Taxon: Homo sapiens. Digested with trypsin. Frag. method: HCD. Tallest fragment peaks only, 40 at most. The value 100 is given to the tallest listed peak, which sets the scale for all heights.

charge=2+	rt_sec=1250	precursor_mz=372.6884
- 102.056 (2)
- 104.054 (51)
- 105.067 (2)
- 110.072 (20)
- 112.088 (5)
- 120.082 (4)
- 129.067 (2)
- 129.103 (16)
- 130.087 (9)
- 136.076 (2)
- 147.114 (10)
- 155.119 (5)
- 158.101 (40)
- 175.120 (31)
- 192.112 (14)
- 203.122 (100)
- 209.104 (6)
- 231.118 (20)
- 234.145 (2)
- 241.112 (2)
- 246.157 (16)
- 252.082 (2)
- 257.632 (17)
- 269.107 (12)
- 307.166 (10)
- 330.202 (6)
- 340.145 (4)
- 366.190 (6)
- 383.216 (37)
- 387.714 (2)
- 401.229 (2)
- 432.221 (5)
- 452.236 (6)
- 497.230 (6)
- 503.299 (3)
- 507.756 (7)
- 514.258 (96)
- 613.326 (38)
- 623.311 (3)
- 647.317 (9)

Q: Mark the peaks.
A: 175.120 = y1, 246.157 = y2, 383.216 = y3, 514.258 = y4, 257.632 = y4 2+, 613.326 = y5, 307.166 = y5 2+, 231.118 = b2, 366.190 = y3-NH3, 497.230 = y4-NH3, 203.122 = a2, 209.104 = HA internal, 241.112 = MH-CO internal, 269.107 = MH internal, 340.145 = MHA internal, 104.054 = M immonium, 110.072 = H immonium, 112.088 = R-NH3 immonium

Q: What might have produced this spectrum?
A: MVMHAR
Assignment confidence: firm

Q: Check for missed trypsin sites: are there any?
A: None present.

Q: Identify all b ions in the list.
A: b2.

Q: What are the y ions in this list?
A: y1, y2, y3, y4 and y5.